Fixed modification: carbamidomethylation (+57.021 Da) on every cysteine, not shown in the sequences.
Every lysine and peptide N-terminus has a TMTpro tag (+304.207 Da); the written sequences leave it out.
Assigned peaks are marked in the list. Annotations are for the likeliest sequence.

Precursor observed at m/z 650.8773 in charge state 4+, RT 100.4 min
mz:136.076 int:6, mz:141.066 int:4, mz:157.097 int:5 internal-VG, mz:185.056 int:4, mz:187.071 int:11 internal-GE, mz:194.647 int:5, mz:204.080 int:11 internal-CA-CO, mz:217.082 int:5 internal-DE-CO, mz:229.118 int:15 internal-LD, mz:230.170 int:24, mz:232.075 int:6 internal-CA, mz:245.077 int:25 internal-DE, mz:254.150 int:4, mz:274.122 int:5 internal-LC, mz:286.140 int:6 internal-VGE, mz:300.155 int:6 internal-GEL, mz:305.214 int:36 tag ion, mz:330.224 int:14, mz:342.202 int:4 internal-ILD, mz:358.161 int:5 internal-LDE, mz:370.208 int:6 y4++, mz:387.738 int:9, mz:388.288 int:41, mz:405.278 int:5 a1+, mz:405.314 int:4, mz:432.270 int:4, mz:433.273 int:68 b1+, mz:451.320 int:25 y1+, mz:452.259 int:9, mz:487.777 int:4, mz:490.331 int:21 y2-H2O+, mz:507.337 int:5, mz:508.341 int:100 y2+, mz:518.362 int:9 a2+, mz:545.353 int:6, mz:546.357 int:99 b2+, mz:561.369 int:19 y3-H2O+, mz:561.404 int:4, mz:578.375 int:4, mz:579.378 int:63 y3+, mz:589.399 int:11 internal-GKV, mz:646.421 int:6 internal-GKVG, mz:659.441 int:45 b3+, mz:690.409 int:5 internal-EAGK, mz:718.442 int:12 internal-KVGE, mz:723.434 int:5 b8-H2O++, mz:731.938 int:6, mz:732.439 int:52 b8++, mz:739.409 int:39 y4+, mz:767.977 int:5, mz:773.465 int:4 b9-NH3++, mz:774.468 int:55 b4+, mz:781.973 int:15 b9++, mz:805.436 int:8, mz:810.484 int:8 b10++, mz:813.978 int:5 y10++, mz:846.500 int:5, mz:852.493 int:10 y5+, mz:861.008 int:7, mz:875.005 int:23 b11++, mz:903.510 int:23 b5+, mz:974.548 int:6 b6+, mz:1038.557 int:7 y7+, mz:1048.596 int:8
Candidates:
  QILDEAGKVGELCAGK (99%)
PTMs: only the fixed ones
Precursor mass error: -0.9 ppm
Explained intensity: 82%
From protein: Vinculin (VCL, P18206)
Location: 301-316
Observed mass: 2599.480 Da
Order taken from the database: G7-K8

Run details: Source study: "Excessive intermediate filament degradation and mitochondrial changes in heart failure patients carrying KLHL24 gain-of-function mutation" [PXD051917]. Organism: Homo sapiens. Digest: trypsin. Spectra from Orbitrap Exploris 480, fragmentation method HCD.